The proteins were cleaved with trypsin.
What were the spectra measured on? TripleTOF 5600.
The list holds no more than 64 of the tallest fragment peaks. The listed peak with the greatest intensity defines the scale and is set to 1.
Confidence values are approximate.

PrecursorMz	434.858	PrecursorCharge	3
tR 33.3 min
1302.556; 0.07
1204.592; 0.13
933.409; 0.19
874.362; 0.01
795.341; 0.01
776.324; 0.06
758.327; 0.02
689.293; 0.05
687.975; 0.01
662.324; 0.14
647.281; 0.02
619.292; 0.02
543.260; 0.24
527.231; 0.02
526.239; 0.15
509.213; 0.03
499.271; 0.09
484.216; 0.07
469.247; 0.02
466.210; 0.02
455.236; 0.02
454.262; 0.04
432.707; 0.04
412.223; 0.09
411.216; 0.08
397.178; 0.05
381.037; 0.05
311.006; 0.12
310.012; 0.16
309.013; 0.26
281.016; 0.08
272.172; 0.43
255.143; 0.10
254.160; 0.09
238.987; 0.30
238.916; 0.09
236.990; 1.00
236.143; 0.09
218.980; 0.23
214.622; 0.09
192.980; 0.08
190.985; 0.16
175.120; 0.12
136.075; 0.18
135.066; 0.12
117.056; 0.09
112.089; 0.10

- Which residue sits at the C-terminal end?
  That is arginine (R).

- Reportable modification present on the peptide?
  Yes, phosphorylation on S8.

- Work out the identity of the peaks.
  y1+: 175.120
y2+: 272.172
b3++: 214.622
b4+: 543.260
b6++: 397.178
b7++: 432.707
y2-H2O+: 254.160
y2-NH3+: 255.143
y4-H3PO4+: 412.223
y5-H3PO4+: 499.271
y6-H3PO4+: 662.324
b3-NH3+: 411.216
b4-NH3+: 526.239
b5-NH3+: 689.293
b6-NH3+: 776.324
b8-H3PO4+: 933.409
precursor+: 1302.556
immonium Y: 136.075

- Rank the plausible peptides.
  RRDDYSAS(+79.97)PR (99%)

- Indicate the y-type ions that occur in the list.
  y1 and y2.